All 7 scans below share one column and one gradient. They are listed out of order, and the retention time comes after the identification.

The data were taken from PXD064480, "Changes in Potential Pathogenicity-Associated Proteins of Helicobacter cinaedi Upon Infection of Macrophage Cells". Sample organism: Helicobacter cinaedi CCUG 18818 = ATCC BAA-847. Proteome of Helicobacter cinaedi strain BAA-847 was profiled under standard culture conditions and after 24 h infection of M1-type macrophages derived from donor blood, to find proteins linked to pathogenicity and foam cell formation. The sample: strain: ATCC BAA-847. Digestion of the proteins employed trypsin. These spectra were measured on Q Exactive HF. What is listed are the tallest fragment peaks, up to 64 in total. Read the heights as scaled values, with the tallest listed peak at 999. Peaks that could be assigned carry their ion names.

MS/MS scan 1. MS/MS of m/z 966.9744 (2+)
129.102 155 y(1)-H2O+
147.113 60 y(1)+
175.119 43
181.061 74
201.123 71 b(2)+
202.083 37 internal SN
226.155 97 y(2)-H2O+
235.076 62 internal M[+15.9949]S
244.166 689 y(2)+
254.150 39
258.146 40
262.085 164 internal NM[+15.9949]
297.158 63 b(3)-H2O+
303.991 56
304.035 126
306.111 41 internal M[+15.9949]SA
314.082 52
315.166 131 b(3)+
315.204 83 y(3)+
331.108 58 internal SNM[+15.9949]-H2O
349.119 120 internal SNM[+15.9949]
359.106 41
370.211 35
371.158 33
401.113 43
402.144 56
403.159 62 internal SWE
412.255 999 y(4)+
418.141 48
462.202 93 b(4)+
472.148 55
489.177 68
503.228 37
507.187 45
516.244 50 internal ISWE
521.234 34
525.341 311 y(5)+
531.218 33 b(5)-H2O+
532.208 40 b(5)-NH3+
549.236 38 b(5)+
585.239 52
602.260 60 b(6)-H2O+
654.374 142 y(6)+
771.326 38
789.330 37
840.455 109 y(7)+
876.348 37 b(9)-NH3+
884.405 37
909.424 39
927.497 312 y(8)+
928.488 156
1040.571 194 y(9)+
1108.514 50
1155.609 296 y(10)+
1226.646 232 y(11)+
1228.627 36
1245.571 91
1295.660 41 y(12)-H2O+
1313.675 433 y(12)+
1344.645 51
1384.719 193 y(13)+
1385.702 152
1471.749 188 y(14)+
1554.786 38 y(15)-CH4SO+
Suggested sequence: LSNM[+15.9949]SASADISWELPAPK (prob. 99%)
tR = 100.2 min

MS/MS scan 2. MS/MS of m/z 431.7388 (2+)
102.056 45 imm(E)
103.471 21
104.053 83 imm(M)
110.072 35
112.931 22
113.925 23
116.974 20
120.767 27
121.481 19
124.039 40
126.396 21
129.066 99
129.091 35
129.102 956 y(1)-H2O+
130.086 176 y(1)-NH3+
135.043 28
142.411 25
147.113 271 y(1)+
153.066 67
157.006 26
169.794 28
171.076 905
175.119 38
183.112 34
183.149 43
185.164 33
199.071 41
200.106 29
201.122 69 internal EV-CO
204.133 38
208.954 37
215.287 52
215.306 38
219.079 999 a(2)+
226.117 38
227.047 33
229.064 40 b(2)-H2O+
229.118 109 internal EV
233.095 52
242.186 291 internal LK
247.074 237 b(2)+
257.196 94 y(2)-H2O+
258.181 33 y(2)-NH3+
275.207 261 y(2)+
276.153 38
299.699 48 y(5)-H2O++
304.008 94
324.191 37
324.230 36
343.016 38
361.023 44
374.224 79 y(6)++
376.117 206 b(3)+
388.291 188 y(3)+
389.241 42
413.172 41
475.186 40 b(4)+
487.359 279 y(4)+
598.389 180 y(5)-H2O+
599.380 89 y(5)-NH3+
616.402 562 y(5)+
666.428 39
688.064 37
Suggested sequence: DMEVLKK (prob. 99%)
tR = 34.3 min

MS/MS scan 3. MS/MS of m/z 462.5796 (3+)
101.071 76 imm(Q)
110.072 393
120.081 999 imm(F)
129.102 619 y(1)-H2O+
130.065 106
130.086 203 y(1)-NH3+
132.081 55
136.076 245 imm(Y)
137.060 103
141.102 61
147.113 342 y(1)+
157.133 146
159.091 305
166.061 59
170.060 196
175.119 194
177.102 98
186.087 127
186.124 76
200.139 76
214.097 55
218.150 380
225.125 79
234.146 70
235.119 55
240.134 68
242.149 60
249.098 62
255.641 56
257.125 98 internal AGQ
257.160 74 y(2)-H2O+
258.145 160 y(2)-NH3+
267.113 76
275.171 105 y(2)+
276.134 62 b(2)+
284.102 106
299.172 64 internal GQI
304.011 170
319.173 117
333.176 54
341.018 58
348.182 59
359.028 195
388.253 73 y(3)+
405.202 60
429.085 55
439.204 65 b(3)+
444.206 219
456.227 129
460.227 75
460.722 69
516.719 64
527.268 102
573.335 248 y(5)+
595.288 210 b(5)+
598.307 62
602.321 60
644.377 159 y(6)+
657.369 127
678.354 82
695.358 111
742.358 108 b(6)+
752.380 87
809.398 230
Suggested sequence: KM[+15.9949]YVGFAGQIQK (prob. 99%)
tR = 51.1 min

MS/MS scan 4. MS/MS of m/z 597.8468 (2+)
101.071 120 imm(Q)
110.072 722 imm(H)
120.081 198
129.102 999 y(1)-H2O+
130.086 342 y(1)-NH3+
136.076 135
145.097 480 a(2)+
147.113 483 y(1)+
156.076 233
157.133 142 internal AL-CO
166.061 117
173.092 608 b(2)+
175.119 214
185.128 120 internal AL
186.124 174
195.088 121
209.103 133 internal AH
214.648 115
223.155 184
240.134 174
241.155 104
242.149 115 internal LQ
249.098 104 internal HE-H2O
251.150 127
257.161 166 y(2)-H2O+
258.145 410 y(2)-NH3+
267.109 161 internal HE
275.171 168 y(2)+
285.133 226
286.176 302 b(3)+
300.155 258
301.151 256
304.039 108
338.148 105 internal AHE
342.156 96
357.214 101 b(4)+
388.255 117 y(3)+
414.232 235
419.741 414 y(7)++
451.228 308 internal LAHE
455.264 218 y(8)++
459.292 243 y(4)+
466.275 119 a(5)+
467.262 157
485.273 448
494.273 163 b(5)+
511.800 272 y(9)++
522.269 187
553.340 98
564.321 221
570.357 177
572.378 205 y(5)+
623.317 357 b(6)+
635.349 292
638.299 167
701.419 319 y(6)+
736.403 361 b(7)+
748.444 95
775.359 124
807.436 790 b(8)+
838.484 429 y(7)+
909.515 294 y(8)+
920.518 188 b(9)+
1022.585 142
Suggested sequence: TALAHEIALQK (prob. 99%)
tR = 50.4 min

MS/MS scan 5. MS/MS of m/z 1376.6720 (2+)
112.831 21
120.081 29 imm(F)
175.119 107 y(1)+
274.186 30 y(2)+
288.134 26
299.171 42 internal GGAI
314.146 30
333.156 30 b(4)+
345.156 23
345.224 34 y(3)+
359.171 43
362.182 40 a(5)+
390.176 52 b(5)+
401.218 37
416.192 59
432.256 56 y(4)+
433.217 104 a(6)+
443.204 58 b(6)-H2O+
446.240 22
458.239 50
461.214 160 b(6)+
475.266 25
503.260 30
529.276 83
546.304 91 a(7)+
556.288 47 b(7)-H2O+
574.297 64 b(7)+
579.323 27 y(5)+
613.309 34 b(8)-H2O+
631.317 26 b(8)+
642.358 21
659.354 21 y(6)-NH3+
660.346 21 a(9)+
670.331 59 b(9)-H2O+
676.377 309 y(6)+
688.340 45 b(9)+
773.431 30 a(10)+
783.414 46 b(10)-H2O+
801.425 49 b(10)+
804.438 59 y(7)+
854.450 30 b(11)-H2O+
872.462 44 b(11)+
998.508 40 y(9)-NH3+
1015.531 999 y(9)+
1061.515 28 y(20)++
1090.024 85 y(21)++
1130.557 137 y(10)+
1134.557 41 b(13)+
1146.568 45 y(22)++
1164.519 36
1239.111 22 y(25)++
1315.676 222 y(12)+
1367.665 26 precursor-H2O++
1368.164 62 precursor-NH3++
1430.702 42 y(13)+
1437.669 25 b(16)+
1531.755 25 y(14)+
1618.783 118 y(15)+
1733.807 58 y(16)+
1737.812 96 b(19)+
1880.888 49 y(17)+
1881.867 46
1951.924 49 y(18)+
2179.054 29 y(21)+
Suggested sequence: AGFGGAIGGLAFDSTDGKDPNQPFSAVR (prob. 99%)
tR = 111.5 min

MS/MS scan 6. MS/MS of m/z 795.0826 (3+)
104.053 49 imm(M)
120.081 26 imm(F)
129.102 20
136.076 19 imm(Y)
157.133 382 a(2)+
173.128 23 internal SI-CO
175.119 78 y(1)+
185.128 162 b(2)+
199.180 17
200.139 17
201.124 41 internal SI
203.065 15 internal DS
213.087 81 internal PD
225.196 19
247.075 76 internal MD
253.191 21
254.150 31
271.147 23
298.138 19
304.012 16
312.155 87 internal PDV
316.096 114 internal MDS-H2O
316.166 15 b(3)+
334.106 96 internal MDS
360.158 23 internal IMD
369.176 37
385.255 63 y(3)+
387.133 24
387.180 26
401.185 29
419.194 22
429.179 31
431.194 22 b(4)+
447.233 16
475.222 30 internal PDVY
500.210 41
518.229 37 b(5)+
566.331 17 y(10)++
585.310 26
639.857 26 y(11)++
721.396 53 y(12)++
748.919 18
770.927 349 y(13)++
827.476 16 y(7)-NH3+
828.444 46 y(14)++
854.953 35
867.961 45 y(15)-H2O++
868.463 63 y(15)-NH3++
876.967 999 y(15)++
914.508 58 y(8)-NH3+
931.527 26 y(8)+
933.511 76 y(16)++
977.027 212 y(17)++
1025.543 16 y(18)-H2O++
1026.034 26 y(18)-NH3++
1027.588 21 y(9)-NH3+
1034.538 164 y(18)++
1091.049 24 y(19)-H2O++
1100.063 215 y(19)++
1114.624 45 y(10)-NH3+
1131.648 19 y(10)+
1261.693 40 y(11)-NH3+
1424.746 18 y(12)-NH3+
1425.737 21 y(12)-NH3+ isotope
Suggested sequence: AIMDSIPDVYFSISTTTRPIR (prob. 99%)
tR = 115.9 min

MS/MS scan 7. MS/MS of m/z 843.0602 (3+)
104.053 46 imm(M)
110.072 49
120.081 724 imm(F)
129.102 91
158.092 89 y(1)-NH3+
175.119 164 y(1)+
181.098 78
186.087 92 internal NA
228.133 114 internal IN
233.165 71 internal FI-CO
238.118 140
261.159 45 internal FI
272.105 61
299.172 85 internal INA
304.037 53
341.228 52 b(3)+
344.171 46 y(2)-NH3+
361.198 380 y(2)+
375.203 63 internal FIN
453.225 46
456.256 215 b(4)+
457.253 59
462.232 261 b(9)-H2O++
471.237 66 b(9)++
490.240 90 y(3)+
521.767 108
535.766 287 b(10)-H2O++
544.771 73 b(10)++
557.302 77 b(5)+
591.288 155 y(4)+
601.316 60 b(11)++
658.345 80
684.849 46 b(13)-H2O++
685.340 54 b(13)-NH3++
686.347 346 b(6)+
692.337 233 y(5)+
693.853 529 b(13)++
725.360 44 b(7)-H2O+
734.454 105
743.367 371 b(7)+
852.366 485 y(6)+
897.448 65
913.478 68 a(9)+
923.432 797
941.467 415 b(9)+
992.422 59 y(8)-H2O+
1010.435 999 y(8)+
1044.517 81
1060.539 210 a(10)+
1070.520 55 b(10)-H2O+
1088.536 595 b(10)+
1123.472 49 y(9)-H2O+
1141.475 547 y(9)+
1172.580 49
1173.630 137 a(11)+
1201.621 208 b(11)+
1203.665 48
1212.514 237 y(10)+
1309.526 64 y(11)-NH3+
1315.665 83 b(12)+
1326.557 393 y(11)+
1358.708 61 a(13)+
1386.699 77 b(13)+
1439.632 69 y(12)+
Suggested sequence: RAIDTEGPTFINAMSAC[+57.0215]TTEWR (prob. 99%)
tR = 107.1 min